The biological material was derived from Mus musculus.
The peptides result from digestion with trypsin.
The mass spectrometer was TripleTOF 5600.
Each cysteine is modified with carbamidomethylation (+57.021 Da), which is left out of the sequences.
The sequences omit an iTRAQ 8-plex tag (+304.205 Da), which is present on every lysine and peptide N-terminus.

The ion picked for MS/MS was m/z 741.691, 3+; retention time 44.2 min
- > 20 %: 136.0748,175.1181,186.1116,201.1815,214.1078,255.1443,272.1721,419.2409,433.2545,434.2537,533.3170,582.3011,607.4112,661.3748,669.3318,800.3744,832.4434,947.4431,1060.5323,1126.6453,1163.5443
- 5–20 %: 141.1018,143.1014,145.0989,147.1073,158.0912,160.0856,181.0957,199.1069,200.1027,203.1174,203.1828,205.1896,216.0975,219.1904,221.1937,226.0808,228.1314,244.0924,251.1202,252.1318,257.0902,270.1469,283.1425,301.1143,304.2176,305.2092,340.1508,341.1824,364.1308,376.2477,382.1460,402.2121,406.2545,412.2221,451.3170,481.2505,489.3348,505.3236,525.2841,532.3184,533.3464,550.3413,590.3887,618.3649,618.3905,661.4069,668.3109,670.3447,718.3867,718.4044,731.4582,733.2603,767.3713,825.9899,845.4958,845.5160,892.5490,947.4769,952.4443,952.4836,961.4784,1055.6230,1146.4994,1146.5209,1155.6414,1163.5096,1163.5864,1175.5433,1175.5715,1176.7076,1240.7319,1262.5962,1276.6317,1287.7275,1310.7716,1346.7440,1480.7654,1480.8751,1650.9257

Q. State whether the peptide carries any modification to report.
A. No.

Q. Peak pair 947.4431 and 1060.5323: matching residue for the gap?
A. Gap of 113.0892 observed, consistent with residue mass 113.0841 for leucine or isoleucine (L/I).

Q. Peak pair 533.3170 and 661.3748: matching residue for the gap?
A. Gap: 128.0578 | Match: glutamine (Q) | Residue mass: 128.0586

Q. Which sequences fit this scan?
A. EVQGNESDLFMSYFPR
Confidence in the match: near certain

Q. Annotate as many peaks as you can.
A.
imm. Y: 136.0748
y1-NH3: 158.0912
y1: 175.1181
internal-NE-CO: 216.0975
internal-NE-H2O: 226.0808
internal-VQ: 228.1314
internal-NE: 244.0924
y2-NH3: 255.1443
y2: 272.1721
y4-NH3(2+): 283.1425
internal-GNE: 301.1143
whole tag: 305.2092
y3-NH3: 402.2121
a1: 406.2545
y3: 419.2409
b1: 434.2537
a2: 505.3236
b2: 533.3170
y4: 582.3011
b3: 661.3748
y5: 669.3318
b4: 718.4044
y6: 800.3744
b5: 832.4434
y7: 947.4431
b6: 961.4784
y8: 1060.5323
b8-NH3: 1146.5209
b8: 1163.5443
y9: 1175.5433
y10: 1262.5962
b9: 1276.6317